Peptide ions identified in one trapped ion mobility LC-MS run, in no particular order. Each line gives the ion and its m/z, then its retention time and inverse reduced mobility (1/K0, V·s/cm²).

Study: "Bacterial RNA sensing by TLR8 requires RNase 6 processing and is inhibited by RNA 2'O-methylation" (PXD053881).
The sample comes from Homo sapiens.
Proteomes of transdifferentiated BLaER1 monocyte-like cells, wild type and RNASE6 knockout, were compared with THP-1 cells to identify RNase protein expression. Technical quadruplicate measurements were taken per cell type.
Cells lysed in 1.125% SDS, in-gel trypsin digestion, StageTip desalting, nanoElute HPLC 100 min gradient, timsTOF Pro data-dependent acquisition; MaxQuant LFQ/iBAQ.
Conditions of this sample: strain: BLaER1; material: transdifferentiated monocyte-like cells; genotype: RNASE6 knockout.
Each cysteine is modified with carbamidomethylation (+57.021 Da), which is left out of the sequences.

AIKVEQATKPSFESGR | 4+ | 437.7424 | 20.9 min | 0.799
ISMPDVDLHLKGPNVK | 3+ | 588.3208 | 60.5 min | 0.840
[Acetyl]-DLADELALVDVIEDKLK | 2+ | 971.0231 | 94.3 min | 1.230
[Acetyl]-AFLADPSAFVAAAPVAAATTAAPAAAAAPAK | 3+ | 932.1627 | 88.9 min | 1.254
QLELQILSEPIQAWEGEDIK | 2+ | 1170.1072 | 89.5 min | 1.257
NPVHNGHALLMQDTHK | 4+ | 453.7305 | 11.2 min | 0.757
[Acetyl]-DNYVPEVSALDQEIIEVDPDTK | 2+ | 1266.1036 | 89.5 min | 1.297
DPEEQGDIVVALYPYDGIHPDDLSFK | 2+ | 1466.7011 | 86.4 min | 1.415
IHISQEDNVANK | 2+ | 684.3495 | 12.9 min | 0.955
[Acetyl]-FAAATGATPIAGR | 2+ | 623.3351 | 54.3 min | 0.930
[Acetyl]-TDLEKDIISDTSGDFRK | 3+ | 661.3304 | 66.1 min | 0.894
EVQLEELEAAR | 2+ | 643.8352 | 49.9 min | 0.942
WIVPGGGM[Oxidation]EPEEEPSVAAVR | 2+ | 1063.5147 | 66.7 min | 1.164
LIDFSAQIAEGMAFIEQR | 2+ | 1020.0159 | 93.9 min | 1.174
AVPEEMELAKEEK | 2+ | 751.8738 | 29.4 min | 1.044
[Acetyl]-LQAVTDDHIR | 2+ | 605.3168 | 29.9 min | 0.913
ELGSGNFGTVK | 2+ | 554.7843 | 28.1 min | 0.871
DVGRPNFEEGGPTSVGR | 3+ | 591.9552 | 34.8 min | 0.809
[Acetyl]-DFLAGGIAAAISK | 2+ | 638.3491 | 86.6 min | 0.932
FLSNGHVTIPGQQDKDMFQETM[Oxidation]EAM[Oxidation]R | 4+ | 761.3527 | 57.5 min | 0.862
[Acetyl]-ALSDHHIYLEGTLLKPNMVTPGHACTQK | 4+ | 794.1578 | 62.5 min | 1.035
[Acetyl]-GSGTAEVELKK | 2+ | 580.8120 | 10.6 min | 0.906
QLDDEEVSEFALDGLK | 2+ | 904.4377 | 77.6 min | 1.097